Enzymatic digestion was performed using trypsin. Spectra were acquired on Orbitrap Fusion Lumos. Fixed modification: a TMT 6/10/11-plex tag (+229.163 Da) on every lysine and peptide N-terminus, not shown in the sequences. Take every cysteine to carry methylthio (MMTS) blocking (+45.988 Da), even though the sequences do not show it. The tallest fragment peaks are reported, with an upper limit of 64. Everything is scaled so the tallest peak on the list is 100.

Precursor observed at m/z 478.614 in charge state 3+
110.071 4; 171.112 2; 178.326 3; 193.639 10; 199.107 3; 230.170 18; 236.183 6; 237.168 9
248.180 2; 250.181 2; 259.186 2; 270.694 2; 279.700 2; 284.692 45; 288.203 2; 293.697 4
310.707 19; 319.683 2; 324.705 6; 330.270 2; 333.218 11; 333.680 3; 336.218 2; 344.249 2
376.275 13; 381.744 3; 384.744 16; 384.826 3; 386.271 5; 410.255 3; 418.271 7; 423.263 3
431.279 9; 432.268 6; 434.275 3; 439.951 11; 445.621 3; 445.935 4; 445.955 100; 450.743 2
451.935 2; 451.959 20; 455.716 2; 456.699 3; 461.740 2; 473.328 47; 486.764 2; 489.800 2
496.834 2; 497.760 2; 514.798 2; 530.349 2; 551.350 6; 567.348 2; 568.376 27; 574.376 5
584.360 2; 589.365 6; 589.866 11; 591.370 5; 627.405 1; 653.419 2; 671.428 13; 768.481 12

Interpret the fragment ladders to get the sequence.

From precursor m/z 478.614 and charge 3+, the neutral mass comes to 1432.820 Da.

Reading the y ions from the C-terminus, with water plus a proton (19.018) as the start:
y1 376.275: +357.257 = K(+229.16)
y2 473.328: +97.053 = P
y3 574.376: +101.048 = T
y4 671.428: +97.052 = P
y5 768.481: +97.053 = P
Whole peptide (MH+) minus the last y ion: 665.35 = an unresolved gap

Combined: {665.35}PPTPK. These steps give only the mass of each gap.

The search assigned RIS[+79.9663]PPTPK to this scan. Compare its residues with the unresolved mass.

The gap of 665.35 is [+229.1629]-RIS[+79.9663], calculated 665.346.
The whole peptide comes to 1432.821 Da, against 1432.820 measured.

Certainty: 99%
Fragment assignments: 171.112 [internal PT-CO] | 193.639 [b1 2+] | 199.107 [internal PT] | 230.170 [whole tag] | 237.168 [y2 2+] | 250.181 [b2 2+] | 284.692 [b3-H3PO4 2+] | 333.218 [b4-H3PO4 2+] | 333.680 [b3 2+] | 336.218 [y4 2+] | 376.275 [y1] | 381.744 [b5-H3PO4 2+] | 384.744 [y5 2+] | 386.271 [b1] | 432.268 [b6-H3PO4 2+] | 445.955 [precursor-H3PO4 3+] | 473.328 [y2] | 568.376 [b3-H3PO4] | 574.376 [y3] | 653.419 [y4-H2O] | 671.428 [y4] | 768.481 [y5]